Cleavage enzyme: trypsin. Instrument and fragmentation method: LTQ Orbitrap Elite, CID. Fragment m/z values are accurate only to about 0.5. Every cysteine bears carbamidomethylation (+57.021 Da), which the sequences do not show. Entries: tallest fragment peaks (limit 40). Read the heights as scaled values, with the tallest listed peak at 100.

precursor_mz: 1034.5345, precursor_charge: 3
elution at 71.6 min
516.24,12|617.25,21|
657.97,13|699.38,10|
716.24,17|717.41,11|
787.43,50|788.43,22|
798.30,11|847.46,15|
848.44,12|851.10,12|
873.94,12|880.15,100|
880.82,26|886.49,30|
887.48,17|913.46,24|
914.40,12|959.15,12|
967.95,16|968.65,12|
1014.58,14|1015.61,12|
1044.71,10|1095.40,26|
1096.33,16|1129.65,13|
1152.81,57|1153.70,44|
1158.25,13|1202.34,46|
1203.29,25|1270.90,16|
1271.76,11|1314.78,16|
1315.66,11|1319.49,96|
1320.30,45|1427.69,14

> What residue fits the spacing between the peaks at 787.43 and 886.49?
A residue mass of 99.07, that of valine (V), matches the observed gap of 99.06.

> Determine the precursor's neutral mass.
Mass (neutral) 3100.582 Da, computed as (m/z − 1.00728) × 3.

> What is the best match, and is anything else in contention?
AEYTPHVDTGDYIIVLNADKVAVTGNK[+42.0106]R
Confidence: 0.99
Other possibilities: none close

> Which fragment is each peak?
516.24 [y4] | 617.25 [y5] | 657.97 [y12^2] | 699.38 [b6 or y6-NH3] | 716.24 [y6] | 787.43 [y7] | 798.30 [b7] | 880.15 [y24^3] | 886.49 [y8] | 887.48 [y8 isotope] | 913.46 [b8] | 914.40 [b8 isotope] | 967.95 [y26^3] | 1014.58 [y9 or b9] | 1044.71 [y19^2 or b19^2] | 1095.40 [y20^2] | 1129.65 [y10] | 1152.81 [y21^2] | 1158.25 [b21^2] | 1202.34 [y22^2] | 1270.90 [y23^2] | 1314.78 [y12] | 1315.66 [y12 isotope] | 1319.49 [y24^2] | 1427.69 [y13]

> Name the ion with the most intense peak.
Ion: y24^3. m/z: 880.15. Corresponds to the last 24 residues (PHVDTGDYIIVLNADKVAVTGNKR), charge 3+.

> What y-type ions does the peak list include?
y4, y5, y6, y7, y8, y10, y12, y13, y20, y21, y22, y23, y24 and y26.

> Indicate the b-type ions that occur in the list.
b7, b8 and b21.

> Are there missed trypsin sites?
Yes, 1; the enzyme did not cut after K20.